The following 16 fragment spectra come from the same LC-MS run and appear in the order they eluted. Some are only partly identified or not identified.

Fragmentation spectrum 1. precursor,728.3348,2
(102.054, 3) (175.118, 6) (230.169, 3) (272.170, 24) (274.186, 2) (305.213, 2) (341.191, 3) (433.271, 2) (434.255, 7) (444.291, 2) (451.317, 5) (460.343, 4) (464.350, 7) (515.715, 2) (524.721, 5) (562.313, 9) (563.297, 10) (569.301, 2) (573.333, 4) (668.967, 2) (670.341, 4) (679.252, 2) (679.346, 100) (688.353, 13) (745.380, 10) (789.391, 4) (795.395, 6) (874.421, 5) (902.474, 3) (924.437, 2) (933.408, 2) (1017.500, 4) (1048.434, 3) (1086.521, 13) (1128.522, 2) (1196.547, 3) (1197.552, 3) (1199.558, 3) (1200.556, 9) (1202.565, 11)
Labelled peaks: y_1 (175.118) | y_2 (272.170) | b_1 (434.255) | b_2 (563.297) | b_4 (789.391) | b_5 (902.474) | b_6 (1017.500) | y_3-H3PO4 (341.191) | y_5-H3PO4 (569.301) | y_7-H3PO4 (795.395) | y_8-H3PO4 (924.437) | b_7-H3PO4 (1086.521) | parent-H3PO4++ (679.346) | Imm-E (102.054) | intact tag (305.213)
What it could be:
1) [TMTpro]-EEPEIDS[Phospho]PR (confidence 99%)
Modified residues: a TMTpro tag on the N-terminus and phosphorylation on S7
Molecular formula: C52[13C]7H96N13[15N]2O25P
Explained intensity: 62%
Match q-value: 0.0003
Neutral mass: 1454.655 Da

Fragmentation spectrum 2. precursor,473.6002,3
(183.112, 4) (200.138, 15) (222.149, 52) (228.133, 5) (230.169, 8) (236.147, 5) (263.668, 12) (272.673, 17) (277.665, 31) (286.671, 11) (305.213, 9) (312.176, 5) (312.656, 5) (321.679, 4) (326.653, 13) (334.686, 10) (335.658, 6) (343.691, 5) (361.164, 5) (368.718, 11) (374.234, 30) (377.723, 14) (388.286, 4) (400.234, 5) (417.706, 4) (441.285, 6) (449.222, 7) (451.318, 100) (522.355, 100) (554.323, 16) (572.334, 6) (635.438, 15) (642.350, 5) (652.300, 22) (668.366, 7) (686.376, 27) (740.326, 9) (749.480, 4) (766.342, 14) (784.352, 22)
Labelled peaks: y_1 (451.318) | y_2 (522.355) | y_3 (635.438) | y_4 (749.480) | b_4 (784.352) | b_3-H3PO4 (572.334) | b_3-H2O (652.300) | b_4-H3PO4 (686.376) | b_4-H2O (766.342) | NL-CO internal (200.138) | NL internal (228.133) | intact tag (305.213)
What it could be:
1) [TMTpro]-S[Phospho]PTNLAK[TMTpro] (confidence 99%)
Modified residues: a TMTpro tag on the N-terminus, phosphorylation on S1 and a TMTpro tag on K7
Molecular formula: C47[13C]14H106N11[15N]4O20P
Explained intensity: 52%
Neutral mass: 1417.779 Da

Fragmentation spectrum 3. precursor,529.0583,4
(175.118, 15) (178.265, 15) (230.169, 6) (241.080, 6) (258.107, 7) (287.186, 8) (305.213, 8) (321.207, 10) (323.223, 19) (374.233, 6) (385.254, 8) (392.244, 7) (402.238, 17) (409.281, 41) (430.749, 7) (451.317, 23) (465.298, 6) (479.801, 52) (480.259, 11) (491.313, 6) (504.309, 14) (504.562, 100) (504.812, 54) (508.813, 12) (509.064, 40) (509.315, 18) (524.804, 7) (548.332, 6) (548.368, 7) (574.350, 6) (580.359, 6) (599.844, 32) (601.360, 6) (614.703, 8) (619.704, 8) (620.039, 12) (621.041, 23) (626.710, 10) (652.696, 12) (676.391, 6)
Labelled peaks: y_1 (175.118) | y_4++ (409.281) | b_1 (392.244) | b_2 (491.313) | b_3 (548.332) | b_4 (676.391) | b_9-H3PO4++ (599.844) | parent-H3PO4++++ (504.562) | parent-NH3++++ (524.804) | intact tag (305.213) | parent-H3PO4++++ isotope (504.812)
What it could be:
1) [TMTpro]-SVGQSPLRS[Phospho]PLK[TMTpro]R (confidence 50%)
2) [TMTpro]-SVGQS[Phospho]PLRSPLK[TMTpro]R (confidence 45%)
Neutral mass: 2112.204 Da

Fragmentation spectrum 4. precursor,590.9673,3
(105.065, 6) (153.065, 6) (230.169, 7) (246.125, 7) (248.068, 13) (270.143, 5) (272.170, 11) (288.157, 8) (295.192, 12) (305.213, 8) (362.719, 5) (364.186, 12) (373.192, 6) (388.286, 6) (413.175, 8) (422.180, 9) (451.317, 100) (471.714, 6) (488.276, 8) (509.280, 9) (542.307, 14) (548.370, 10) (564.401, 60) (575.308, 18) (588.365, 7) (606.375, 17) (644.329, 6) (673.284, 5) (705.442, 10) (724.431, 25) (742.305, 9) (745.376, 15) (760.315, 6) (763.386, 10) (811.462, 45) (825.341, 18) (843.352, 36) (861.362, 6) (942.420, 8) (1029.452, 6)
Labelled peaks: y_1 (451.317) | y_2 (564.401) | y_3 (724.431) | y_3++ (362.719) | y_4 (811.462) | b_3 (673.284) | b_4 (760.315) | b_5 (861.362) | b_2-H3PO4 (488.276) | b_3-H3PO4 (575.308) | b_4-H2O (742.305) | b_5-H3PO4 (763.386) | b_5-H2O (843.352) | b_6-H2O (942.420) | b_7-H2O (1029.452) | SC[Carbamidomethyl] internal (248.068) | intact tag (305.213)
What it could be:
1) [TMTpro]-NS[Phospho]SSTVSC[Carbamidomethyl]LK[TMTpro] (confidence 90%)
2) [TMTpro]-NSS[Phospho]STVSC[Carbamidomethyl]LK[TMTpro] (confidence 5%)
Modified residues: a TMTpro tag on the N-terminus, phosphorylation on S2, carbamidomethylation on C8 and a TMTpro tag on K10
Molecular formula: C58[13C]14H126N15[15N]4O27PS
Explained intensity: 63%
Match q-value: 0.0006
Neutral mass: 1769.880 Da

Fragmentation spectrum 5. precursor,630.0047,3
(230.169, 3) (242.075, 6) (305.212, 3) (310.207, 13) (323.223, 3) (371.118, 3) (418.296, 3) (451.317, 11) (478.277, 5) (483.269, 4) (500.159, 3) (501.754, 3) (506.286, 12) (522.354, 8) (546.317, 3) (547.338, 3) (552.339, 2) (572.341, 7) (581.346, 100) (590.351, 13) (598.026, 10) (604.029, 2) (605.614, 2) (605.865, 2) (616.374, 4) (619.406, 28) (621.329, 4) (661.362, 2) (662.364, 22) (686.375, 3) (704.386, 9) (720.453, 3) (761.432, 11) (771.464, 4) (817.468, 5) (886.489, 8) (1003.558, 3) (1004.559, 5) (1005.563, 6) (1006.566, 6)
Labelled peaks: y_1 (451.317) | y_2 (522.354) | y_3 (619.406) | y_3++ (310.207) | y_4 (720.453) | b_2 (506.286) | b_4 (704.386) | b_5 (817.468) | b_4-H2O (686.375) | b_6-H3PO4 (886.489) | intact tag (305.212)
What it could be:
1) [TMTpro]-SNPTLS[Phospho]PSTPAK[TMTpro] (confidence 85%)
2) [TMTpro]-SNPTLSPS[Phospho]TPAK[TMTpro] (confidence 10%)
Modified residues: a TMTpro tag on the N-terminus, phosphorylation on S6 and a TMTpro tag on K12
Molecular formula: C67[13C]14H137N16[15N]4O28P
Explained intensity: 30%
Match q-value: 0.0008
Neutral mass: 1886.992 Da

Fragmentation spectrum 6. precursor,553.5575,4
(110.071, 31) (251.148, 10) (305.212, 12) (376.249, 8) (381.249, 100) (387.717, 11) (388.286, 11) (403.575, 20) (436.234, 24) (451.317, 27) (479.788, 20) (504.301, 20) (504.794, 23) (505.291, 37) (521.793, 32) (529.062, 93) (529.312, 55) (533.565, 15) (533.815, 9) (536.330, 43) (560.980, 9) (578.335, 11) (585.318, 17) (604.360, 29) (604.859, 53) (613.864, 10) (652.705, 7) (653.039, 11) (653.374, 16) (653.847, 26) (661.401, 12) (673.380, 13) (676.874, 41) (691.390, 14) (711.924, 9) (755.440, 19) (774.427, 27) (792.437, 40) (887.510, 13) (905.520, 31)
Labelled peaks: y_1 (451.317) | y_4++ (381.249) | y_7++ (585.318) | y_8++ (653.847) | y_8+++ (436.234) | b_1 (376.249) | b_2 (505.291) | b_3 (604.360) | b_4 (691.390) | b_5 (792.437) | b_6 (905.520) | b_7++ (521.793) | b_8++ (578.335) | y_6-H3PO4++ (479.788) | y_7-H3PO4++ (536.330) | y_8-H3PO4++ (604.859) | y_9-H3PO4++ (661.401) | y_10-H3PO4++ (711.924) | y_11-H3PO4++ (755.440) | b_4-H2O (673.380) | b_5-H2O (774.427) | b_6-H2O (887.510) | b_10-H3PO4++ (676.874) | parent-H3PO4++++ (529.062) | IH internal (251.148) | Imm-H (110.071) | intact tag (305.212) | parent-H3PO4++++ isotope (529.312)
What it could be:
1) [TMTpro]-AEVSTIHLQS[Phospho]PGRK[TMTpro] (confidence 98%)
Modified residues: a TMTpro tag on the N-terminus, phosphorylation on S10 and a TMTpro tag on K14
Molecular formula: C81[13C]14H162N23[15N]4O30P
Explained intensity: 84%
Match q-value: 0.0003
Neutral mass: 2210.201 Da

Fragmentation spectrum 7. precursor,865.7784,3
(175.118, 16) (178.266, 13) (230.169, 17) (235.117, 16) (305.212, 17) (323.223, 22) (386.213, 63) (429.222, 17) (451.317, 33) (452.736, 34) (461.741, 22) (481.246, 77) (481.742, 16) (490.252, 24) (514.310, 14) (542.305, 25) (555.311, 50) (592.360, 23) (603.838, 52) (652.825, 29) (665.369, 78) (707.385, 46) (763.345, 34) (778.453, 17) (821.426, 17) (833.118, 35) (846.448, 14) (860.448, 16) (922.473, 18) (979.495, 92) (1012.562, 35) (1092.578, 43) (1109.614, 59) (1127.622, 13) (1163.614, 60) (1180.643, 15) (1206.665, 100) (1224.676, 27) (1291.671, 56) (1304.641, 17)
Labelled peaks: y_1 (175.118) | y_3 (386.213) | y_6 (763.345) | y_11 (1304.641) | y_11++ (652.825) | b_3 (592.360) | b_4 (707.385) | b_5 (821.426) | b_6 (922.473) | b_7 (979.495) | b_8 (1092.578) | b_9 (1163.614) | b_10 (1291.671) | b_14++ (860.448) | y_6-H3PO4 (665.369) | y_7-H3PO4 (778.453) | y_9-H3PO4 (1012.562) | y_10-H3PO4 (1109.614) | y_10-H3PO4++ (555.311) | y_11-H3PO4 (1206.665) | y_11-H3PO4++ (603.838) | parent-H3PO4+++ (833.118) | PH internal (235.117) | PPPH internal (429.222) | PPPHI internal (542.305) | intact tag (305.212)
What it could be:
1) [TMTpro]-STVDNTGLAQPPPHIPVT[Phospho]PNR (confidence 98%)
Modified residues: a TMTpro tag on the N-terminus and phosphorylation on T18
Molecular formula: C104[13C]7H181N30[15N]2O37P
Explained intensity: 75%
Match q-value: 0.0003
Neutral mass: 2594.313 Da

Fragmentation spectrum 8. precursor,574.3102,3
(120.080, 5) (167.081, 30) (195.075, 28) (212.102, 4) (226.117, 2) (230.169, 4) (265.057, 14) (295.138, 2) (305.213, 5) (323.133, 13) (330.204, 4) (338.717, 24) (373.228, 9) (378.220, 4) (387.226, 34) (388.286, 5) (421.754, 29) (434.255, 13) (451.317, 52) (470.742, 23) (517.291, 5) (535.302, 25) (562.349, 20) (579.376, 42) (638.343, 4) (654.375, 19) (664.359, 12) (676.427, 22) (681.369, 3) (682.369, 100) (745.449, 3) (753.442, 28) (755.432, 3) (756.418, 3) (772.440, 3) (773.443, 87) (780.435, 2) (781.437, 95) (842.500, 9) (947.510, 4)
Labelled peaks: y_1 (451.317) | y_2 (579.376) | y_3 (676.427) | y_3++ (338.717) | y_5++ (470.742) | b_1 (434.255) | b_2 (535.302) | b_3 (682.369) | b_4 (781.437) | y_2-NH3 (562.349) | y_3-NH3++ (330.204) | y_4-H3PO4 (745.449) | y_4-H3PO4++ (373.228) | y_5-H3PO4 (842.500) | y_5-H3PO4++ (421.754) | b_2-H2O (517.291) | b_3-H2O (664.359) | b_6-H3PO4 (947.510) | a_3 (654.375) | a_4 (753.442) | PQ internal (226.117) | PS[Phospho] internal (265.057) | Imm-F (120.080) | intact tag (305.213)
What it could be:
1) [TMTpro]-ETFVPS[Phospho]PQK[TMTpro] (confidence 99%)
Modified residues: a TMTpro tag on the N-terminus, phosphorylation on S6 and a TMTpro tag on K9
Molecular formula: C63[13C]14H124N13[15N]4O24P
Explained intensity: 71%
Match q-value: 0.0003
Neutral mass: 1719.909 Da

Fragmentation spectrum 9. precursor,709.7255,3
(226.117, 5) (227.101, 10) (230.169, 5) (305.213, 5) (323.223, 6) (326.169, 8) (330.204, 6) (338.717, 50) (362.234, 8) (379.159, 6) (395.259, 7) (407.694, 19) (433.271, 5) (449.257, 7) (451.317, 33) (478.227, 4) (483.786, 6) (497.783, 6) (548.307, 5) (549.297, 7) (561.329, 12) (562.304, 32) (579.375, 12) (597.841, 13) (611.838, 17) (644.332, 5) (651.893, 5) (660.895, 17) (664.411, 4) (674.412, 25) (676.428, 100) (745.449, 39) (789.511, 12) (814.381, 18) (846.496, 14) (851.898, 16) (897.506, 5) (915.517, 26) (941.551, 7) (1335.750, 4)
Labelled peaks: y_1 (451.317) | y_2 (579.375) | y_3 (676.428) | y_3++ (338.717) | y_4 (789.511) | y_4++ (395.259) | b_1 (433.271) | b_2 (561.329) | b_3 (674.412) | b_4 (745.449) | b_5 (846.496) | y_3-NH3++ (330.204) | b_6-H3PO4 (915.517) | PQ internal (226.117) | PE internal (227.101) | PEV internal (326.169) | intact tag (305.213)
What it could be:
1) [TMTpro]-QQIATS[Phospho]PEVLPQK[TMTpro] (confidence 95%)
Modified residues: a TMTpro tag on the N-terminus, phosphorylation on S6 and a TMTpro tag on K13
Molecular formula: C79[13C]14H158N19[15N]4O30P
Explained intensity: 62%
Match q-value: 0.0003
Neutral mass: 2126.155 Da

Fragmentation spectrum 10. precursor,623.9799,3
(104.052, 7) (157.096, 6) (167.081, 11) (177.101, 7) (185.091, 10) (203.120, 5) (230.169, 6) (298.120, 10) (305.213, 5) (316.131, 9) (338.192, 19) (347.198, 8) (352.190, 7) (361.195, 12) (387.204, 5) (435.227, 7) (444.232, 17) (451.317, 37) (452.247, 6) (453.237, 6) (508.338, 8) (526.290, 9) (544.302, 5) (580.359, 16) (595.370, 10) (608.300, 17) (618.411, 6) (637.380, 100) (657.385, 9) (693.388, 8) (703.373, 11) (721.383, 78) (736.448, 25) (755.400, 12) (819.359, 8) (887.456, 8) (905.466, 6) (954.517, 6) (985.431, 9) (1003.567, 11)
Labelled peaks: y_1 (451.317) | y_2 (580.359) | y_3 (637.380) | y_4 (736.448) | y_6 (954.517) | y_7++ (526.290) | b_1 (452.247) | b_4 (819.359) | b_3-H3PO4 (608.300) | b_4-H3PO4 (721.383) | b_6-H3PO4 (905.466) | b_6-H2O (985.431) | VG internal (157.096) | PS-H2O internal (167.081) | PS internal (185.091) | PSM-H2O internal (298.120) | PSM internal (316.131) | Imm-M (104.052) | intact tag (305.213)
What it could be:
1) [TMTpro]-M[Oxidation]S[Phospho]SIPSMVGEK[TMTpro] (confidence 50%)
2) [TMTpro]-M[Oxidation]SS[Phospho]IPSMVGEK[TMTpro] (confidence 45%)
Neutral mass: 1868.918 Da

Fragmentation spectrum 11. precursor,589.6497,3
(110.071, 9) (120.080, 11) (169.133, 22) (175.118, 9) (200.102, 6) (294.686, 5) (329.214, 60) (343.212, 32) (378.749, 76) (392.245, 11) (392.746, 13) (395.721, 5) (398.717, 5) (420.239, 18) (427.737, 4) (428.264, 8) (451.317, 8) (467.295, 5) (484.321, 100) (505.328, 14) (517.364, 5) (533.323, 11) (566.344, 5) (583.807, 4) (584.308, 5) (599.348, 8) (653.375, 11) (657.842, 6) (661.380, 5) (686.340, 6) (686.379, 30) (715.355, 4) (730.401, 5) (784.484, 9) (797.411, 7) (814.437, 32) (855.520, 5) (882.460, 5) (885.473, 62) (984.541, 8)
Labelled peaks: y_1 (451.317) | y_5 (885.473) | y_6 (984.541) | b_2 (505.328) | b_3 (686.340) | b_5 (882.460) | b_5-H3PO4 (784.484)
What it could be:
1) [TMTpro]-TVT[Phospho]PVS[Phospho]PLGK[TMTpro] (confidence 98%)
Modified residues: a TMTpro tag on the N-terminus, phosphorylation on T3, phosphorylation on S6 and a TMTpro tag on K10
Molecular formula: C61[13C]14H131N13[15N]4O26P2
Explained intensity: 17%
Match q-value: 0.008
Neutral mass: 1765.927 Da

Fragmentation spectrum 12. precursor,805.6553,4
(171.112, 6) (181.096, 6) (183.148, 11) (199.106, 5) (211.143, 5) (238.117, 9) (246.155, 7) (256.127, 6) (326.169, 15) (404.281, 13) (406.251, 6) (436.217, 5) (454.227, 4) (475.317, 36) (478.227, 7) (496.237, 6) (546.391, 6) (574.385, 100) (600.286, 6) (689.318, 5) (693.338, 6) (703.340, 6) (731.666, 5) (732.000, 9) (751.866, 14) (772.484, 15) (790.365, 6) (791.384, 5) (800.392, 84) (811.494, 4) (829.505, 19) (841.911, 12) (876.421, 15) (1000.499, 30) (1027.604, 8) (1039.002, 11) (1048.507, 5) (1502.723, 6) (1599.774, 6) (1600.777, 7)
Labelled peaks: y_2 (246.155) | y_6 (689.318) | y_7 (790.365) | y_9 (1000.499) | y_14++ (703.340) | y_15 (1502.723) | y_15++ (751.866) | y_16 (1599.774) | y_16++ (800.392) | y_21+++ (731.666) | b_1 (404.281) | b_2 (475.317) | b_3 (574.385) | b_5 (772.484) | b_6 (829.505) | b_8 (1027.604) | y_16-H2O++ (791.384) | y_17-H3PO4++ (841.911) | b_6-H2O (811.494) | a_3 (546.391) | AV internal (171.112) | PT-H2O internal (181.096) | PL-CO internal (183.148) | PT internal (199.106) | PL internal (211.143) | PTG-H2O internal (238.117) | PTG internal (256.127) | PLD internal (326.169) | PTGPT internal (454.227) | y_21+++ isotope (732.000) | y_16 isotope (1600.777)
What it could be:
1) [TMTpro]-VAVPTGPTPLDST[Phospho]PPGGGPHPLTGQEEAR (confidence 90%)
2) [TMTpro]-VAVPTGPTPLDS[Phospho]TPPGGGPHPLTGQEEAR (confidence 5%)
Modified residues: a TMTpro tag on the N-terminus and phosphorylation on T13
Molecular formula: C131[13C]7H221N36[15N]2O48P
Explained intensity: 88%
Neutral mass: 3218.592 Da

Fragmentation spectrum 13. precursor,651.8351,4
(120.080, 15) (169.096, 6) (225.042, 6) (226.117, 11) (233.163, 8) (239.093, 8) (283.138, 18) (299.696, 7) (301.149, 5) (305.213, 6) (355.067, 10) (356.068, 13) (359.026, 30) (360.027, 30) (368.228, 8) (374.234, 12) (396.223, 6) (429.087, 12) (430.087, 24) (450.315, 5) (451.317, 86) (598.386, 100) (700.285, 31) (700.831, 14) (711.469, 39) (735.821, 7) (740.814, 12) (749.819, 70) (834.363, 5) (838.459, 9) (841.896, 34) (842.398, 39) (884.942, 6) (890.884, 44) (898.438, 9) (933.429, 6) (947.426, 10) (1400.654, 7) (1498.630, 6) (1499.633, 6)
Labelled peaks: y_1 (451.317) | y_2 (598.386) | y_2++ (299.696) | y_3 (711.469) | b_9++ (700.285) | b_10 (1498.630) | b_10++ (749.819) | b_14++ (890.884) | b_15++ (947.426) | b_10-H3PO4 (1400.654) | b_10-H3PO4++ (700.831) | b_10-H2O++ (740.814) | b_14-H3PO4++ (841.896) | b_15-H3PO4++ (898.438) | PA internal (169.096) | PAG internal (226.117) | PAGG internal (283.138) | PAGGI internal (396.223) | Imm-F (120.080) | intact tag (305.213) | b_14-H3PO4++ isotope (842.398) | b_10 isotope (1499.633)
What it could be:
1) [TMTpro]-S[Phospho]PDREDGEEVPAGGILFK[TMTpro] (confidence 85%)
2) something unlisted (confidence 15%)
Modified residues: a TMTpro tag on the N-terminus, phosphorylation on S1 and a TMTpro tag on K18
Molecular formula: C99[13C]14H181N24[15N]4O39P
Explained intensity: 74%
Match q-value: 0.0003
Neutral mass: 2603.311 Da

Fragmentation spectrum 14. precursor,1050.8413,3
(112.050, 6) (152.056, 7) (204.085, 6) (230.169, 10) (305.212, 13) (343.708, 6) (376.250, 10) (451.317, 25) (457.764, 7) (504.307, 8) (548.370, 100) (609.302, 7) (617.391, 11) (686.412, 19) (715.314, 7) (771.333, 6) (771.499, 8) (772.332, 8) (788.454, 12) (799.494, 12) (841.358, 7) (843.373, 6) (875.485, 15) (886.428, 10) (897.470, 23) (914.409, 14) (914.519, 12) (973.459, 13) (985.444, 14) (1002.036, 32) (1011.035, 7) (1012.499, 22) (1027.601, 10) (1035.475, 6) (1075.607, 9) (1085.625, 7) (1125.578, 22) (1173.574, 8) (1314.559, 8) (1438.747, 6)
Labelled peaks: y_1 (451.317) | y_2 (548.370) | y_5 (886.428) | y_6 (973.459) | y_8 (1173.574) | b_1 (376.250) | b_2 (504.307) | b_5 (897.470) | b_6 (1012.499) | b_7 (1125.578) | y_3-H3PO4 (617.391) | y_5-H3PO4 (788.454) | y_6-H3PO4 (875.485) | y_8-H3PO4 (1075.607) | b_4-H3PO4 (686.412) | b_5-H3PO4 (799.494) | b_6-H3PO4 (914.519) | b_7-H3PO4 (1027.601) | intact tag (305.212)
What it could be:
1) [TMTpro]-AQS[Phospho]LIDLGSSSSTSSTASLSGNS[Phospho]PK[TMTpro] (confidence 98%)
Modified residues: a TMTpro tag on the N-terminus, phosphorylation on S3, phosphorylation on S23 and a TMTpro tag on K25
Molecular formula: C112[13C]14H216N30[15N]4O54P2
Explained intensity: 66%
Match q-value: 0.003
Neutral mass: 3149.502 Da

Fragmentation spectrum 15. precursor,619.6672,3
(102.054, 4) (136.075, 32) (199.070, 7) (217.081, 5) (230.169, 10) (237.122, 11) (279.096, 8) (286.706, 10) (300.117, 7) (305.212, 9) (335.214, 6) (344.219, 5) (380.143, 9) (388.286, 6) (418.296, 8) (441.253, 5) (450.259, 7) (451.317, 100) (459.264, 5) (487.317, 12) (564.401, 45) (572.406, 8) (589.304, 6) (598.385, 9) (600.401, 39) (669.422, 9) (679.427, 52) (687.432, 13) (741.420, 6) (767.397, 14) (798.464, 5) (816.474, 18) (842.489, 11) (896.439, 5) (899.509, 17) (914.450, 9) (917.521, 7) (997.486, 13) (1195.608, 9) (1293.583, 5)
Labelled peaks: y_1 (451.317) | y_2 (564.401) | y_3 (679.427) | y_4 (842.489) | b_1 (418.296) | b_5 (914.450) | b_8 (1293.583) | b_2-H3PO4 (487.317) | b_3-H3PO4 (600.401) | b_4-H3PO4 (687.432) | b_4-H2O (767.397) | b_5-H3PO4 (816.474) | b_5-H2O (896.439) | b_6-H3PO4 (917.521) | b_6-H2O (997.486) | b_8-H3PO4 (1195.608) | SE-H2O internal (199.070) | SE internal (217.081) | YD internal (279.096) | TYD internal (380.143) | Imm-E (102.054) | Imm-Y (136.075) | intact tag (305.212)
What it could be:
1) [TMTpro]-LS[Phospho]ISETYDLK[TMTpro] (confidence 99%)
Modified residues: a TMTpro tag on the N-terminus, phosphorylation on S2 and a TMTpro tag on K10
Molecular formula: C68[13C]14H136N13[15N]4O28P
Explained intensity: 77%
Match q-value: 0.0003
Neutral mass: 1855.980 Da

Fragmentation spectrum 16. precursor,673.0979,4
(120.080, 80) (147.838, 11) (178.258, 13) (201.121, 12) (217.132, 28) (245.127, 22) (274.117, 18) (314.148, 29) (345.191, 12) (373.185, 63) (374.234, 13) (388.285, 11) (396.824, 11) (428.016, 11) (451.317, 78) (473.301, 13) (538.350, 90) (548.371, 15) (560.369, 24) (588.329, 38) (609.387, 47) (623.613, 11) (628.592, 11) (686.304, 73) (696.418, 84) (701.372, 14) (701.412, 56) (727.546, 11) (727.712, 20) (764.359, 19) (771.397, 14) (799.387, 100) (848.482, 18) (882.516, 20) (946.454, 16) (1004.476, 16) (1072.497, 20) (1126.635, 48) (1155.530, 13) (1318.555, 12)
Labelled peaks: y_1 (451.317) | y_2 (538.350) | y_3 (609.387) | y_4 (696.418) | y_6 (882.516) | y_8 (1126.635) | b_3 (686.304) | b_4 (799.387) | b_5 (946.454) | b_2-H3PO4 (473.301) | b_3-H3PO4 (588.329) | b_4-H3PO4 (701.412) | b_5-H3PO4 (848.482) | b_7-H2O (1072.497) | a_4 (771.397) | PF-CO internal (217.132) | PF internal (245.127) | PFQ internal (373.185) | Imm-F (120.080)
What it could be:
1) [TMTpro]-S[Phospho]VDIFGSTPFQPFSVSASK[TMTpro] (confidence 99%)
Modified residues: a TMTpro tag on the N-terminus, phosphorylation on S1 and a TMTpro tag on K19
Molecular formula: C108[13C]14H188N23[15N]4O38P
Explained intensity: 75%
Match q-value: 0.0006
Neutral mass: 2688.362 Da

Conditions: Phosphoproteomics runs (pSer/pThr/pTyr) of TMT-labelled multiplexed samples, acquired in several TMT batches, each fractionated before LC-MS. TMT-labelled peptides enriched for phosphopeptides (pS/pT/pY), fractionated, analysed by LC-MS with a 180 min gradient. Experimental condition: fraction: 1. The proteins were cleaved with trypsin. Method used for fragmentation: HCD.